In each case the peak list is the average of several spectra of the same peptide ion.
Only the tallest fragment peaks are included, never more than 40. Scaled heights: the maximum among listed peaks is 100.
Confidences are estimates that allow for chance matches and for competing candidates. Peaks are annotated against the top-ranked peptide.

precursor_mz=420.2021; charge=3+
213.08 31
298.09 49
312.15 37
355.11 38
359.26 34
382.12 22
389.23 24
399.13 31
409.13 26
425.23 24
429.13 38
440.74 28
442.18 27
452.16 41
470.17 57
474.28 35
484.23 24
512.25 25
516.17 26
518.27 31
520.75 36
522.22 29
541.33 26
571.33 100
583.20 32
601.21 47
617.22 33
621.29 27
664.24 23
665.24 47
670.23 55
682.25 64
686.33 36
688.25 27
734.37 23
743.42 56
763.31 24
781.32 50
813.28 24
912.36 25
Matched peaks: 359.26: y3 +VLK, 474.28: y4 +D, 571.33: y5 +P, 743.42: y7 +TA, 440.74: y8 2+ +H, 520.75: y9 2+ +C[Carbamidomethyl], 516.17: b4, 617.22: b5 +T, 688.25: b6 +A, 512.25: y9-NH3 2+, 670.23: b6-H2O, 312.15: int. PDV, 399.13: int. C[Carbamidomethyl]HT, 425.23: int. PDVL, 429.13: int. MC[Carbamidomethyl]H, 470.17: int. C[Carbamidomethyl]HTA
ID: SMC[Carbamidomethyl]HTAPDVLK
How sure: confident, 99%
Elemental formula: C52H87N15O17S2 | Theoretical neutral mass: 1257.5846 Da | Explained intensity: 45% | Backbone bonds with an ion: 7 of 10

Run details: Biological source: Zea mays. Fragmentation type: CID.